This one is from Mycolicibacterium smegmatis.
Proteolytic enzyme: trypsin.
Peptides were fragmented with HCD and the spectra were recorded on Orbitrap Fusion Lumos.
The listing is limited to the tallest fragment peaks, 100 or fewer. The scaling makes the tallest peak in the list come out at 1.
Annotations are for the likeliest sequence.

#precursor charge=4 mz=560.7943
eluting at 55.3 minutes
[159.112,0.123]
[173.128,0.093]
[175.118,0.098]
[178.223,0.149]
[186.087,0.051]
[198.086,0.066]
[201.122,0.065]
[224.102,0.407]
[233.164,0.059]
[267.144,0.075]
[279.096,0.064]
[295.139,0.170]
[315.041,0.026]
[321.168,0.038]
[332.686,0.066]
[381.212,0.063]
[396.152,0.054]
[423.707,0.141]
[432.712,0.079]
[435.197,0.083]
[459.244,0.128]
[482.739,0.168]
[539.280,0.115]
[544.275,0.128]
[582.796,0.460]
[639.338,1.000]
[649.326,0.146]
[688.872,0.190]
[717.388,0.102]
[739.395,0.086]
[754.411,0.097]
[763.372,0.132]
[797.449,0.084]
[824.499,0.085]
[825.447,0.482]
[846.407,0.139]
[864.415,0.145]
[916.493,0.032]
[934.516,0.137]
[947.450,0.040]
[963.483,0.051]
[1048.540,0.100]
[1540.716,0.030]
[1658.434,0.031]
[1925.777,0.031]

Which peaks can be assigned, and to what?
| m/z | ion |
|---|---|
| 175.118 | y1 +R |
| 332.686 | y4(2+) +RFW |
| 482.739 | y7(2+) +GQD |
| 539.280 | y8(2+) +L |
| 582.796 | y9(2+) +S |
| 639.338 | y10(2+) +L |
| 688.872 | y11(2+) +V |
| 739.395 | y12(2+) +T |
| 435.197 | b3 +RYD |
| 649.326 | b5 +LT |
| 763.372 | b6 +N |
| 864.415 | b7 +T |
| 432.712 | b7(2+) |
| 963.483 | b8 +V |
| 947.450 | y7-NH3 |
| 846.407 | b7-H2O |
| 423.707 | b7-H2O(2+) |
| 173.128 | internal TV-CO |
| 186.087 | internal GQ |
| 201.122 | internal TV |
| 279.096 | internal YD |

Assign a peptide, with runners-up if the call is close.
1. RYDLTNTVLSLGQDRFWR	99%

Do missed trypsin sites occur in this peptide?
Uncut after R1 and R15; total 2.

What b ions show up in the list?
b3, b5, b6, b7 and b8.

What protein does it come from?
Demethylmenaquinone methyltransferase (menG, A0QRH1), residues 23 to 40.

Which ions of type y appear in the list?
y1, y4, y7, y8, y9, y10, y11 and y12.